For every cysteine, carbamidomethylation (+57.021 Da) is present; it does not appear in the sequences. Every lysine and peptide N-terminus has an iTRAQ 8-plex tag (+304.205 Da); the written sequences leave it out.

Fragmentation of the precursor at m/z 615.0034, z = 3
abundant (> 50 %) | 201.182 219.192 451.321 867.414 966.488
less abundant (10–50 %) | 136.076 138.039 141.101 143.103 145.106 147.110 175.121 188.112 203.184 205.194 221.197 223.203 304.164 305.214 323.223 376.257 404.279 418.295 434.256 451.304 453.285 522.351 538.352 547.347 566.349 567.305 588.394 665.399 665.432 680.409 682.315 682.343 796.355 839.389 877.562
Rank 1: FDDNAVVLVDK (high)
Monoisotopic mass: 1842.0348 Da; Precursor mass error: -25.2 ppm; Cleavages seen: 6 of 10; Protein match: 50S ribosomal protein (Ahy_A01g004134, A0A445EV02); Organism: Arachis hypogaea
Peak assignments: 305.214 is intact tag, 451.321 is y1, 566.349 is y2, 567.305 is b2, 682.343 is b3, 867.414 is b5, 877.562 is y5, 966.488 is b6

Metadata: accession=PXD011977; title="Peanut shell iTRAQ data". organism=Arachis hypogaea. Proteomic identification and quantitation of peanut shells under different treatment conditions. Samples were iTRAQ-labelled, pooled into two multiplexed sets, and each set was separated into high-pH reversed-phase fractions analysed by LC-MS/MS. Conditions of this sample: run type: fraction series; material: shell; extract: high-pH reversed-phase peptide fraction; itraq channels: mixed treatment conditions. The digest was prepared with trypsin. What were the spectra measured on? TripleTOF 5600.